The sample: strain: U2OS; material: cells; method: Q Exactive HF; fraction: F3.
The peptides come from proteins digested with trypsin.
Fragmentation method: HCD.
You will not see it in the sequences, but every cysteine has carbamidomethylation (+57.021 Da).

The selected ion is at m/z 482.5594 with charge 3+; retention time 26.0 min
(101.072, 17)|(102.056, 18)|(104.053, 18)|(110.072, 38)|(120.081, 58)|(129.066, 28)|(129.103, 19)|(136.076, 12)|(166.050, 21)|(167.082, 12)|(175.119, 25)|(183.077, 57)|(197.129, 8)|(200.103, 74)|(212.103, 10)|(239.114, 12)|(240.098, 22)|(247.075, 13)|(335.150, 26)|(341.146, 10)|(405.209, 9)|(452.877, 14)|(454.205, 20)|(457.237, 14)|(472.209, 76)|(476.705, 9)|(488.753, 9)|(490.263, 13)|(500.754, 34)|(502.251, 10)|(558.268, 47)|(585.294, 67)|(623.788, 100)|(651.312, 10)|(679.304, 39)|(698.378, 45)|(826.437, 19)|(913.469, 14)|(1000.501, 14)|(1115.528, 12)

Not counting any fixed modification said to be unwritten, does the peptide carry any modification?
No, none.

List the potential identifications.
AQMDSSQLIHCR
Conf.: 0.99

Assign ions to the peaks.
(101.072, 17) [imm Q]|(102.056, 18) [?]|(104.053, 18) [imm M]|(110.072, 38) [imm H]|(120.081, 58) [?]|(129.066, 28) [?]|(129.103, 19) [?]|(136.076, 12) [?]|(166.050, 21) [?]|(167.082, 12) [?]|(175.119, 25) [y1+]|(183.077, 57) [b2-NH3+]|(197.129, 8) [?]|(200.103, 74) [b2+]|(212.103, 10) [?]|(239.114, 12) [?]|(240.098, 22) [?]|(247.075, 13) [int(MD)]|(335.150, 26) [y2+]|(341.146, 10) [?]|(405.209, 9) [y6-NH3++]|(452.877, 14) [?]|(454.205, 20) [?]|(457.237, 14) [y7++]|(472.209, 76) [y3+]|(476.705, 9) [?]|(488.753, 9) [?]|(490.263, 13) [?]|(500.754, 34) [y8++]|(502.251, 10) [?]|(558.268, 47) [y9++]|(585.294, 67) [y4+]|(623.788, 100) [y10++]|(651.312, 10) [?]|(679.304, 39) [y11-NH3++]|(698.378, 45) [y5+]|(826.437, 19) [y6+]|(913.469, 14) [y7+]|(1000.501, 14) [y8+]|(1115.528, 12) [y9+]